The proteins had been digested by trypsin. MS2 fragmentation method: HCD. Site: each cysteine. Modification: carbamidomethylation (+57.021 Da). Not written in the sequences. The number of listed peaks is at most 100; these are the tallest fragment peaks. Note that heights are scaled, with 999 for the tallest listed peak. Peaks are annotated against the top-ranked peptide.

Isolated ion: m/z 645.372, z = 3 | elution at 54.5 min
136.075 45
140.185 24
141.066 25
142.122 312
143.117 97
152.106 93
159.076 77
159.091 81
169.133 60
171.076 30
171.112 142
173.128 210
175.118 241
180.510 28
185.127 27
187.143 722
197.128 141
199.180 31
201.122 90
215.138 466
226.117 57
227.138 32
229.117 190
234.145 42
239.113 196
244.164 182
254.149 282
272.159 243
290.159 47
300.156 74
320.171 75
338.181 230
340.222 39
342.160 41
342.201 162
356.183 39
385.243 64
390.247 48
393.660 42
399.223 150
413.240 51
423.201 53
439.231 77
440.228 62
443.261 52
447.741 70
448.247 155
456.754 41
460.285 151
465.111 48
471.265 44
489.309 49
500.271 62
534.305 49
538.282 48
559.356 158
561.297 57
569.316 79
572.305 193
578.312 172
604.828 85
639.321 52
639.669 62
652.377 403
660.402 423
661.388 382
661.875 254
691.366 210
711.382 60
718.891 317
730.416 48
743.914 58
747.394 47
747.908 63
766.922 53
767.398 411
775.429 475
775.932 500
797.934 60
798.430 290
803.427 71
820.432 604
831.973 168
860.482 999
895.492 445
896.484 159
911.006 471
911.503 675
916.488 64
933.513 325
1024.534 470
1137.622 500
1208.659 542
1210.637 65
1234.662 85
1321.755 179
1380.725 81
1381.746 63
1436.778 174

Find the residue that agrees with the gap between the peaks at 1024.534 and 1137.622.
For a gap of 113.088, the match is leucine or isoleucine (L/I), with residue mass 113.084.

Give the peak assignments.
234.145 y2 +SK, 390.247 y3 +R, 489.309 y4 +V, 652.377 y5 +Y, 767.398 y6 +D, 895.492 y7 +K, 448.247 y7²⁺, 1024.534 y8 +E, 1137.622 y9 +L, 569.316 y9²⁺, 1208.659 y10 +A, 604.828 y10²⁺, 1321.755 y11 +L, 661.388 y11²⁺, 1436.778 y12 +D, 718.891 y12²⁺, 775.429 y13²⁺ +L, 831.973 y14²⁺ +L, 860.482 y15²⁺ +G, 911.006 y16²⁺ +T, 215.138 b2 +LT, 272.159 b3 +G, 385.243 b4 +L, 766.922 y13-NH3²⁺, 197.128 b2-H2O, 254.149 b3-H2O, 187.143 a2, 244.164 a3, 141.066 internal TG-H2O, 143.117 internal GL-CO, 159.076 internal TG, 171.112 internal GL, 185.127 internal LA, 201.122 internal LD-CO, 229.117 internal LD, 300.156 internal DLA, 342.201 internal LLD, 399.223 internal GLLD, 413.240 internal LDLA, 136.075 imm Y, 775.932 y13²⁺ 13C, 911.503 y16²⁺ 13C

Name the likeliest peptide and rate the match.
LTGLLDLALEKDYVRSK (confidence 99%)

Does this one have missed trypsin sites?
2, located after K11 and R15.